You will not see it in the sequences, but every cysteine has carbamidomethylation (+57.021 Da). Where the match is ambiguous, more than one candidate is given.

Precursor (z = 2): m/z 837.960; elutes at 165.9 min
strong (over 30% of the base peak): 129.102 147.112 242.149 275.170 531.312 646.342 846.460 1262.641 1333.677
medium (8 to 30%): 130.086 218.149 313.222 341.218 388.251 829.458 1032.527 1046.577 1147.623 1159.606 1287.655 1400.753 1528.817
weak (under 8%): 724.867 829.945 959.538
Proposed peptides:
1. YNQLLRIEEQLGAK (90%)
Share of listed intensity explained: 50%
Ion assignments: int LGA 242.15, y3 275.17, y1 147.11, y1-H2O 129.10, b10 1287.66, b11 1400.75, b13 1528.82, b9 1159.61, p-NH3^2 829.46, y4 388.25, y1-NH3 130.09, y2 218.15

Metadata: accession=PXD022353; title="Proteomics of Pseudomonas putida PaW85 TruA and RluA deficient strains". The sample was obtained from Pseudomonas putida KT2440. Conditions of this sample: strain: PaW85 (KT2440 isogenic); material: whole cells; genotype: rluA deletion; medium: M9 glucose + casamino acids; time: mid-log phase. Enzyme used for proteolysis: trypsin. MS/MS acquired on LTQ Orbitrap XL.